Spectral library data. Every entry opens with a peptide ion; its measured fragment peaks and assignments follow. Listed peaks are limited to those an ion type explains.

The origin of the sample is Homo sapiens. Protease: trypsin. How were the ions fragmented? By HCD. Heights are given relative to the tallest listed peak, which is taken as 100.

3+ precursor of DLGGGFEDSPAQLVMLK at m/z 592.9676
120.0813 17 F immonium
129.1027 7 y1-H2O
130.0867 7 y1-NH3
141.1027 10 PA-CO internal
147.1131 13 y1
169.0975 6 PA internal
201.1238 100 a2
229.1187 27 b2
260.1974 14 y2
277.1186 4 FE internal
297.1559 10 PAQ internal
319.1408 4 GGGF internal
391.2380 26 y3
450.2741 15 y8²⁺
490.3058 21 y4
547.2549 7 b6
603.3911 22 y5
676.2955 4 b7
714.4253 7 y6-NH3
731.4489 19 y6
791.3218 6 b8
802.4876 14 y7
860.3409 9 b9-H2O
878.3575 10 b9
899.5394 35 y8
986.5737 10 y9
1101.6027 11 y10
1174.4952 4 b12
Estimated confidence: 99%